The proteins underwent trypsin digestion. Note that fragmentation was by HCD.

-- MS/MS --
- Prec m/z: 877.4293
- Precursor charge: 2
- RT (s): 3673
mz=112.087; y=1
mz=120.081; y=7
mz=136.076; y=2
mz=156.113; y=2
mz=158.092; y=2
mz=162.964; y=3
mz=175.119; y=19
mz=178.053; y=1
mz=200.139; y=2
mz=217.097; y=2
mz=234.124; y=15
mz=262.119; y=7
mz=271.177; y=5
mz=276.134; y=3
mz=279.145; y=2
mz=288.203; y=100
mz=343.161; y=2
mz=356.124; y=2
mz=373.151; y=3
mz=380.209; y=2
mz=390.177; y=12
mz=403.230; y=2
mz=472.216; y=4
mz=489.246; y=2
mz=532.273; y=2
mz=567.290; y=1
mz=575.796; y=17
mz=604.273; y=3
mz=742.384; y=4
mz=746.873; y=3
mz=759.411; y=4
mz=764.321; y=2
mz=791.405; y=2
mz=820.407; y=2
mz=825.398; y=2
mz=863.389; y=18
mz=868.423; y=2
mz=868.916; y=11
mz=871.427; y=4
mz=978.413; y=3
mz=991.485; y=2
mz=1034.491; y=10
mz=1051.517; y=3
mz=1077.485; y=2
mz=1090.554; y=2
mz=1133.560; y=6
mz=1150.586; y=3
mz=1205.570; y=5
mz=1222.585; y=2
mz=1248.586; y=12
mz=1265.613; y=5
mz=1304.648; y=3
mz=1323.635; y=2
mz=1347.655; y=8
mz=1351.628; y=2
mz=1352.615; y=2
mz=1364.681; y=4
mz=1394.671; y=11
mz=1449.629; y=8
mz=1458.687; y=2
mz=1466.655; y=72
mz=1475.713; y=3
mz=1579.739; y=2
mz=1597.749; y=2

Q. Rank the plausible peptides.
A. {"NFQVDVYEAREDIR": "firm"}

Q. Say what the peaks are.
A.
175.119	y1
288.203	y2
403.230	y3
532.273	y4
759.411	y6
1051.517	y8
1150.586	y9
575.796	y9++
1265.613	y10
1364.681	y11
746.873	y12++
820.407	y13++
262.119	b2
390.177	b3
489.246	b4
604.273	b5
1222.585	b10
1351.628	b11
1466.655	b12
1579.739	b13
158.092	y1-NH3
271.177	y2-NH3
742.384	y6-NH3
871.427	y7-NH3
1034.491	y8-NH3
1133.560	y9-NH3
1248.586	y10-NH3
1347.655	y11-NH3
1475.713	y12-NH3
373.151	b3-NH3
472.216	b4-NH3
978.413	b8-NH3
1449.629	b12-NH3
234.124	a2
1323.635	a11
868.423	parent-H2O++
868.916	parent-NH3++
276.134	FQ internal
343.161	QVD internal
112.087	imm(R-NH3)
120.081	imm(F)
136.076	imm(Y)

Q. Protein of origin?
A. Kynurenine 3-monooxygenase (Kmo, Q91WN4, Mus musculus), residues 31 to 44.

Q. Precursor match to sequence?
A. Calc. m/z 877.4288, error +0.5 ppm.

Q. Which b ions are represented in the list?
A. b2, b3, b4, b5, b10, b11, b12 and b13.